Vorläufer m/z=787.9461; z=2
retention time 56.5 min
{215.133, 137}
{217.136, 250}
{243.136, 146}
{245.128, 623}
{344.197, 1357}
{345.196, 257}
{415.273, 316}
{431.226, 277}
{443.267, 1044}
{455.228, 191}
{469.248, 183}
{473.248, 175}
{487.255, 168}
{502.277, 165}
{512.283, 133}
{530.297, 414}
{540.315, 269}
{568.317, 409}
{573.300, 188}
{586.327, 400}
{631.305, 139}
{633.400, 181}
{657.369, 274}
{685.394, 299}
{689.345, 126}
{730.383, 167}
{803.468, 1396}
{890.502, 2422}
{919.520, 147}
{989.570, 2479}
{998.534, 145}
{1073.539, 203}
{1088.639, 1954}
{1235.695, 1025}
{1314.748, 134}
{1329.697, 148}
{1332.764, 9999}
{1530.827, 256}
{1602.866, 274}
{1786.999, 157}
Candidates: {"EIPFVVSPFVAEIK": "90%"}
Mods: none
Molecular formula: C77H119N15O20
Matched intensity: 86%
Bonds covered: 6 of 13
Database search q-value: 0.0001
Source protein: WGR domain protein (Fjoh_4733, A5FAP3)
Residues: 767-780
Residues whose order the peaks leave open: E1-I2, P8-K14
Marked peaks: y12 at 1332.76, y9 at 989.57, y8 at 890.50, y10 at 1088.64, y7 at 803.47, int PFV at 344.20, int PFVV at 443.27, y11 at 1235.70, int PF at 245.13, int PFVVS at 530.30, b5-H2O at 568.32, b5 at 586.33, b6 at 685.39, int PF-CO at 217.14, b4-H2O at 469.25, b4 at 487.26, b2 at 243.14, b9-H2O at 998.53, y12-H2O at 1314.75

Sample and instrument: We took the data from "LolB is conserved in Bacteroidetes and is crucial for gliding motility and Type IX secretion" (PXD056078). Sample species: Flavobacterium johnsoniae. Proteins were digested with trypsin. Acquired on timsTOF Pro.